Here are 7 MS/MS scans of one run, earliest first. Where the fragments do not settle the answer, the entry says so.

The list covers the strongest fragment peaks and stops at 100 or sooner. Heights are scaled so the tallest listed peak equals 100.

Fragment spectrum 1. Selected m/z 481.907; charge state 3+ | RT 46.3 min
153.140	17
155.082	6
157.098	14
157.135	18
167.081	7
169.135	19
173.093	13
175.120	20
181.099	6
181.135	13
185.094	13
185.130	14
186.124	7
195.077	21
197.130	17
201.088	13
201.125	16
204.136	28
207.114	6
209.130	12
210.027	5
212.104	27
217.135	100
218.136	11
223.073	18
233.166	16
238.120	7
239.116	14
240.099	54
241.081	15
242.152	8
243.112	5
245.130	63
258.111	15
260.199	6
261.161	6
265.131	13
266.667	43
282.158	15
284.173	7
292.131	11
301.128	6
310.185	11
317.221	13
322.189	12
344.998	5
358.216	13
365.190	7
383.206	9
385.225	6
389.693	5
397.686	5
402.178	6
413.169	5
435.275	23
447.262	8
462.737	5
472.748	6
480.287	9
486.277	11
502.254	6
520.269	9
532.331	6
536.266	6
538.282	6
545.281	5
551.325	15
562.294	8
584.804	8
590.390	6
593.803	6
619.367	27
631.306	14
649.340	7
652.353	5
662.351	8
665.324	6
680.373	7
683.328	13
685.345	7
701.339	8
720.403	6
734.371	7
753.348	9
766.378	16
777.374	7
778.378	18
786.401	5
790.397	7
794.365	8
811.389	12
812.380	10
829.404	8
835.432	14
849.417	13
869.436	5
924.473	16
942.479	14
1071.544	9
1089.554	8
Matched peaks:
m/z 240.099: b2-H2O
m/z 924.473: y7-H2O
m/z 258.111: b2
m/z 241.081: b2-NH3
m/z 942.479: y7
m/z 683.328: y5-H2O
m/z 811.389: y6-H2O
m/z 812.380: y6-NH3
m/z 1071.544: y8-H2O
m/z 520.269: y4-H2O
m/z 701.339: y5
m/z 1089.554: y8
m/z 584.804: y9-H2O++
m/z 829.404: y6
m/z 284.173: y2
m/z 538.282: y4
m/z 593.803: y9++
m/z 536.266: y8-H2O++
m/z 385.225: y3
m/z 545.281: y8++
m/z 462.737: y7-H2O++
Top hit: EQPFLQYH(ox)THK
Est. probability: 65%
Could also be: EQPFLQYHTH(ox)K, probability 5%

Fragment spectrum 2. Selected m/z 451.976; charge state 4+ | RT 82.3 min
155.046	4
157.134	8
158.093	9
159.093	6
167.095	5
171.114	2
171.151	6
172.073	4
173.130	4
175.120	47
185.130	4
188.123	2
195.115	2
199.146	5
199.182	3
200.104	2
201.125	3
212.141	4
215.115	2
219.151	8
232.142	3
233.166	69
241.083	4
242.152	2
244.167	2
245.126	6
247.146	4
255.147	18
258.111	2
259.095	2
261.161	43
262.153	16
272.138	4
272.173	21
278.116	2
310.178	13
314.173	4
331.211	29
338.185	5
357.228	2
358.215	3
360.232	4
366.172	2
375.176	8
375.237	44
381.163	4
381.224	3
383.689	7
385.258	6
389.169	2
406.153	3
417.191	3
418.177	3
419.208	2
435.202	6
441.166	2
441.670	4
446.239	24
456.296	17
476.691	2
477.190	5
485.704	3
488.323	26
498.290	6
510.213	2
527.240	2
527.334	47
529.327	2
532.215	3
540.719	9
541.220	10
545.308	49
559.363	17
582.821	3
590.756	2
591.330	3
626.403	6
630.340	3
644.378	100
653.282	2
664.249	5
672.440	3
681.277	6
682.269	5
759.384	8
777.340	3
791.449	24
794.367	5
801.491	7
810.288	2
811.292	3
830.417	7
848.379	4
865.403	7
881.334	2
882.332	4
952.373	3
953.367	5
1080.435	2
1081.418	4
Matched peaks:
m/z 175.120: y1
m/z 527.334: y5
m/z 272.173: y2
m/z 255.147: y2-NH3
m/z 456.296: y4
m/z 541.220: b9++ 13C
m/z 540.719: b9++
m/z 158.093: y1-NH3
m/z 385.258: y3
m/z 626.403: y6
m/z 952.373: b8
m/z 1080.435: b9
m/z 476.691: b8++
m/z 441.166: b7++
m/z 881.334: b7
m/z 810.288: b6
m/z 242.152: internal VAA
Top hit: KIQEEEAAQVVAALPR + an iron(III) ion in place of three protons (+52.911 Da) (site open)
Est. probability: 90%

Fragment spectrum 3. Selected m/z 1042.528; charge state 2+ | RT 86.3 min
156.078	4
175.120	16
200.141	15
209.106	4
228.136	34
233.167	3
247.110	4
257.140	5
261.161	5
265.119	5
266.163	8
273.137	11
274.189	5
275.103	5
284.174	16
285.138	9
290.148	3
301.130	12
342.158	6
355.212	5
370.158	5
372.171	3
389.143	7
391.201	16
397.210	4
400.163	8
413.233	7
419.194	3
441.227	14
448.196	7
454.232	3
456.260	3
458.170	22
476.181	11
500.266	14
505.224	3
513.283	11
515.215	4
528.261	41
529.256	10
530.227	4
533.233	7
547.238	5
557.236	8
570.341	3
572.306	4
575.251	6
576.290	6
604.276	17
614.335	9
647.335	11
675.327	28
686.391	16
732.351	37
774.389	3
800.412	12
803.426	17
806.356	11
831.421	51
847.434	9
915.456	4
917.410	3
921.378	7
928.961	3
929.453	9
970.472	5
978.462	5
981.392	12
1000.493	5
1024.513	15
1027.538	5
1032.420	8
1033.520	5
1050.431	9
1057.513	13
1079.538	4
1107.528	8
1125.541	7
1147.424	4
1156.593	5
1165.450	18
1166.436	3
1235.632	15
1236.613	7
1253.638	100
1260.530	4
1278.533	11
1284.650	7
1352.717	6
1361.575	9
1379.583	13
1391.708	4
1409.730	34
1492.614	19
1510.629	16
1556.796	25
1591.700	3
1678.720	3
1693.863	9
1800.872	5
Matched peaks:
m/z 1253.638: y12
m/z 831.421: b7
m/z 528.261: b4
m/z 732.351: b6
m/z 228.136: b2
m/z 1409.730: y14
m/z 675.327: b5
m/z 1556.796: y15
m/z 803.426: a7
m/z 391.201: b3
m/z 284.174: y2
m/z 200.141: a2
m/z 1235.632: y12-H2O
m/z 441.227: internal HFGV
m/z 500.266: a4
m/z 1057.513: y10
m/z 301.130: internal YH
m/z 800.412: y7
m/z 513.283: y5
m/z 273.137: internal YH-CO
m/z 647.335: a5
m/z 529.256: y10++
m/z 847.434: y16++
m/z 614.335: y6
m/z 1693.863: y16
m/z 929.453: y8
m/z 285.138: internal HF
m/z 266.163: y2-H2O
m/z 1236.613: y12-NH3
m/z 1284.650: b12
m/z 1352.717: y13
m/z 342.158: internal HFG
m/z 355.212: y3
m/z 1027.538: b9
m/z 1000.493: y9
m/z 1033.520: precursor-H2O++
m/z 257.140: internal HF-CO
m/z 1156.593: y11
m/z 1800.872: b17
m/z 1391.708: y14-H2O
m/z 209.106: internal AH
m/z 928.961: y17++
m/z 454.232: internal PVGAE
m/z 456.260: y4
m/z 505.224: internal YHFG
m/z 372.171: internal AYH
Top hit: (cam)-VAYHFGVPVGAEWTGTAHK
Est. probability: 75%

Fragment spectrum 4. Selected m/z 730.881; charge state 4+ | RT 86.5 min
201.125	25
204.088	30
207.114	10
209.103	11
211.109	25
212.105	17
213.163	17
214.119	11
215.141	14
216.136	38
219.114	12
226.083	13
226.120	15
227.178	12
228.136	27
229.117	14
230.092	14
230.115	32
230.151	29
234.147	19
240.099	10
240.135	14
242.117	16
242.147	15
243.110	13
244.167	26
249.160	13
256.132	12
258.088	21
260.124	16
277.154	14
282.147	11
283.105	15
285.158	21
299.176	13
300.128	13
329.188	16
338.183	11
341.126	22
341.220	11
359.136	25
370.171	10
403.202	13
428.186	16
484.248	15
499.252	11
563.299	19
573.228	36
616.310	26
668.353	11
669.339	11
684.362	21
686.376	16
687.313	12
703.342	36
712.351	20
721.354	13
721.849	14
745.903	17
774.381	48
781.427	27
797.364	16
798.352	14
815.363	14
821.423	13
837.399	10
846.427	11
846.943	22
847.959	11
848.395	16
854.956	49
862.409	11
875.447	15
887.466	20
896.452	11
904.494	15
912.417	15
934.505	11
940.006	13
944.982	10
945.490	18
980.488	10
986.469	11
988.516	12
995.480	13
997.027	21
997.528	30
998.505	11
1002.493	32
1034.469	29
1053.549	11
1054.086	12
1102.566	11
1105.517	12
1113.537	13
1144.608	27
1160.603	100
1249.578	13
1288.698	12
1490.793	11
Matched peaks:
m/z 1160.603: y10
m/z 854.956: y15++
m/z 216.136: y2-H2O
m/z 997.528: y18++ 13C
m/z 781.427: y14++
m/z 997.027: y18++
m/z 285.158: internal NAV
m/z 234.147: y2
m/z 745.903: y13++
m/z 428.186: b5-NH3
m/z 797.364: b8-H2O
m/z 242.117: b3-H2O
m/z 260.124: b3
m/z 686.376: y12-H2O++
m/z 904.494: y16++
m/z 798.352: b8-NH3
m/z 815.363: b8
m/z 299.176: internal INA
m/z 821.423: y7
m/z 1113.537: b11
m/z 940.006: y17++
m/z 687.313: b7
m/z 988.516: y18-NH3++
m/z 1288.698: y11
m/z 934.505: y8
m/z 846.427: y15-NH3++
m/z 896.452: b25+++
m/z 668.353: y6
m/z 1490.793: y13
m/z 370.171: b4-H2O
Top hit: SATQGNQQINAVFATTKPEIH(ox)SLSFSK
Est. probability: 25%

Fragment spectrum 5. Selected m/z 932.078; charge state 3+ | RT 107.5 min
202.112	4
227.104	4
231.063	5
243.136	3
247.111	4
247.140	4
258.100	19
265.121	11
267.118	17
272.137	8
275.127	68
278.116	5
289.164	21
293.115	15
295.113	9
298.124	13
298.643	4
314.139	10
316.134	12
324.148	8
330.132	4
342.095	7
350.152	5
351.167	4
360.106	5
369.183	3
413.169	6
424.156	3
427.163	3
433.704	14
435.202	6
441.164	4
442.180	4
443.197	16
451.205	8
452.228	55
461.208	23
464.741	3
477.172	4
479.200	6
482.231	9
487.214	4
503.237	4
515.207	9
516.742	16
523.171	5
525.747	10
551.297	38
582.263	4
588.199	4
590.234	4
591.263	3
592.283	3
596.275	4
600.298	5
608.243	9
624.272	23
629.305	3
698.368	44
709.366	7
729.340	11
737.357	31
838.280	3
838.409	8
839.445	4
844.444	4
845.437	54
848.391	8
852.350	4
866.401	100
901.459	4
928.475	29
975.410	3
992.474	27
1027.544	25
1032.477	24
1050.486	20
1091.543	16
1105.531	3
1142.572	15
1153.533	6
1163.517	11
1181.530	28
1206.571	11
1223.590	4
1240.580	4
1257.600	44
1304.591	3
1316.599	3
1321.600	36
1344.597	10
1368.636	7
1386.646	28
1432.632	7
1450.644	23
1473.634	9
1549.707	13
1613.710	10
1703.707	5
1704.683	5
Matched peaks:
m/z 866.401: b6
m/z 275.127: b2
m/z 452.228: y3
m/z 845.437: y6
m/z 698.368: y5
m/z 1257.600: y10-CH4SO
m/z 551.297: y4
m/z 1321.600: y10
m/z 737.357: b5
m/z 928.475: y7-CH4SO
m/z 1386.646: y11-CH4SO
m/z 1181.530: b9
m/z 992.474: y7
m/z 1027.544: y8-CH4SO
m/z 1032.477: b8-H2O
m/z 624.272: b4
m/z 461.208: b3
m/z 1450.644: y11
m/z 289.164: y2
m/z 1050.486: b8
m/z 267.118: internal MY-CO
m/z 1091.543: y8
m/z 443.197: b3-H2O
m/z 516.742: b8-H2O++
m/z 1142.572: y9-CH4SO
m/z 293.115: internal YE
m/z 433.704: b6++
m/z 1549.707: y12-CH4SO
m/z 298.124: internal PSM-H2O
m/z 316.134: internal PSM
m/z 1206.571: y9
m/z 1163.517: b9-H2O
m/z 265.121: internal YE-CO
m/z 525.747: b8++
m/z 1344.597: b10
m/z 1613.710: y12
m/z 314.139: internal EPS
m/z 482.231: b7++
m/z 1473.634: b11
m/z 295.113: internal MY
m/z 608.243: internal PSMYE
m/z 838.409: a6
m/z 272.137: y2-NH3
m/z 324.148: internal HW
m/z 848.391: b6-H2O
m/z 1432.632: y11-H2O
m/z 709.366: a5
m/z 342.095: internal ES(fo)D-H2O
m/z 435.202: y3-NH3
m/z 1153.533: a9
m/z 479.200: internal PSMY
m/z 523.171: internal YES(fo)D
m/z 1703.707: b13
m/z 600.298: internal HWYL
m/z 278.116: internal YN
m/z 231.063: internal S(fo)D
m/z 360.106: internal ES(fo)D
m/z 350.152: internal WY
m/z 852.350: b13++
m/z 227.104: internal EP
m/z 596.275: a4
m/z 477.172: internal S(fo)DVM(ox)
m/z 487.214: internal HWY
m/z 442.180: internal M(ox)FF
m/z 247.111: internal VM(ox)
m/z 330.132: internal S(fo)DV
m/z 582.263: b9-H2O++
m/z 975.410: b15++
m/z 591.263: b9++
m/z 592.283: internal WYLE
m/z 243.136: internal LE
m/z 424.156: internal MYE
m/z 1316.599: a10
m/z 369.183: b5++
Top hit: HHWYLEPSMYES(fo)DVM(ox)FFVYNR
Est. probability: 90%
Cleavages seen: 18 of 20

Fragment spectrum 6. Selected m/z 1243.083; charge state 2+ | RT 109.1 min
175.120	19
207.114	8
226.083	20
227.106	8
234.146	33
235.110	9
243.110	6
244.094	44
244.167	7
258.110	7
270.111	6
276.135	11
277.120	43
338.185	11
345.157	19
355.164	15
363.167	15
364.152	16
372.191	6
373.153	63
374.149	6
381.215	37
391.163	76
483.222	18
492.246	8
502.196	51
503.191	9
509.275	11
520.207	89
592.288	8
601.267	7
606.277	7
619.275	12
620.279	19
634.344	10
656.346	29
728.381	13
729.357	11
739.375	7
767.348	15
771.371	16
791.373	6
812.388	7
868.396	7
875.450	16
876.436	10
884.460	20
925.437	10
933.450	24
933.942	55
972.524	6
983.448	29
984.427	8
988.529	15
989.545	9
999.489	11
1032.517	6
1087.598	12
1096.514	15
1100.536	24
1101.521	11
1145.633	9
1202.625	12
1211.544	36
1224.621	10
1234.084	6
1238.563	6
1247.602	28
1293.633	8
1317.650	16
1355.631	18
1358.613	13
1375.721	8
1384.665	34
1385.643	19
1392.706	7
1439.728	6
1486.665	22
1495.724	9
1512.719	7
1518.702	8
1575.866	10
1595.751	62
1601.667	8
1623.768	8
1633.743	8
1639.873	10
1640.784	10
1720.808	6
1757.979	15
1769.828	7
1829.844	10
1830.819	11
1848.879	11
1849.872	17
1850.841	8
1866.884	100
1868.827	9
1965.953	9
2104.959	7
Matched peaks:
m/z 1866.884: y15
m/z 520.207: b4
m/z 391.163: b3
m/z 373.153: b3-H2O
m/z 933.942: y15++
m/z 502.196: b4-H2O
m/z 244.094: b2
m/z 277.120: internal FE
m/z 381.215: y3
m/z 1384.665: y11
m/z 234.146: y2
m/z 656.346: y5
m/z 1247.602: y10
m/z 1100.536: y9
m/z 1486.665: b12
m/z 226.083: b2-H2O
m/z 884.460: y7
m/z 620.279: internal PEQQH
m/z 483.222: internal PEQQ
m/z 1849.872: y15-H2O 13C
m/z 364.152: internal SFE
m/z 771.371: y6
m/z 767.348: internal PEQQHF
m/z 355.164: internal PEQ
m/z 363.167: a3
m/z 619.275: b5
m/z 509.275: y4
m/z 276.135: internal FQ
m/z 1848.879: y15-H2O
m/z 999.489: y8
m/z 925.437: y15-NH3++
m/z 1640.784: y13
m/z 235.110: internal SF
m/z 1965.953: y16
m/z 227.106: internal PE
m/z 492.246: y4-NH3
m/z 207.114: internal SF-CO
m/z 1623.768: y13-NH3
m/z 258.110: internal EQ
m/z 1512.719: y12
m/z 601.267: b5-H2O
m/z 812.388: y13-NH3++
m/z 1769.828: y14
m/z 2104.959: b17
m/z 1238.563: b10
m/z 1234.084: precursor-H2O++
Top hit: (fo)-QSFEVPEQQHFTDLDFQFSK
Est. probability: 90%
Cleavages seen: 17 of 19

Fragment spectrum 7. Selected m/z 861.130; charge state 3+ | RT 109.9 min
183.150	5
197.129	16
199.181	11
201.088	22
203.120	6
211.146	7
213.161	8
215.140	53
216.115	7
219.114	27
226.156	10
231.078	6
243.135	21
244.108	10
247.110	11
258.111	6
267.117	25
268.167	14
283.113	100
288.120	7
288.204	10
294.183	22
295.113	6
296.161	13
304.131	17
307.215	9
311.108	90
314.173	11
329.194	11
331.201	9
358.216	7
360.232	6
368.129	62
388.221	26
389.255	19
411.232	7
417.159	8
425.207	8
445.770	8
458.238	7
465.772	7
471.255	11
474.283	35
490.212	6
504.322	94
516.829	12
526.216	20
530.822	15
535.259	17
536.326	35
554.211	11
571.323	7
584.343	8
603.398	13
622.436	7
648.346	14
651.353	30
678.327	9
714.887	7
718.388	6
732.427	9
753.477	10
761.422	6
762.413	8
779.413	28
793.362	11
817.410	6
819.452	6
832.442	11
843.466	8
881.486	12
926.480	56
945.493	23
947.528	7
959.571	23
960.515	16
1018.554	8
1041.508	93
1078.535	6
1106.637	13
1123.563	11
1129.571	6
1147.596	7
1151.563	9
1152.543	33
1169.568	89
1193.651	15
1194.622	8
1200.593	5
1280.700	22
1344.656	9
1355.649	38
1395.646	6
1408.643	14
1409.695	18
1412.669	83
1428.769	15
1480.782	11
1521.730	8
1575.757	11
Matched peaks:
m/z 474.283: b9++
m/z 388.221: y4
m/z 945.493: y8-H2O
m/z 535.259: y5
m/z 530.822: b10++
m/z 1408.643: y13
m/z 648.346: y6
m/z 314.173: y3-NH3
m/z 753.477: b7
m/z 226.156: b2
m/z 1344.656: y13-CH4SO
m/z 307.215: b3-H2O
m/z 331.201: y3
m/z 445.770: b8++
m/z 1521.730: y14
m/z 584.343: y6-CH4SO
m/z 465.772: b9-NH3++
m/z 622.436: b6
m/z 761.422: y7
m/z 1078.535: y9
m/z 1200.593: y11-CH4SO
Top hit: KPVALLMHGLLGSADDW(ox)LLM(ox)GPSK
Est. probability: 40%

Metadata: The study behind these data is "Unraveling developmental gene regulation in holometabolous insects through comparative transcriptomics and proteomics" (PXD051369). Sample origin: Bombyx mori. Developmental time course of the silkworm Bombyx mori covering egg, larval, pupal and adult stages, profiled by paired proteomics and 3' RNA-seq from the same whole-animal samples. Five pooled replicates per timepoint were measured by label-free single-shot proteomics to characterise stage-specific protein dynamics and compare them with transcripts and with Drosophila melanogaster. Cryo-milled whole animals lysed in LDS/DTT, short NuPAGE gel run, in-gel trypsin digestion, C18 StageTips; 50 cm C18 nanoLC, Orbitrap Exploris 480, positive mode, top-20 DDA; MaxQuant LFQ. The sample: material: whole animal; time: egg, freshly laid (white); stage: egg. The protease here was trypsin. Instrument: Orbitrap Exploris 480, HCD.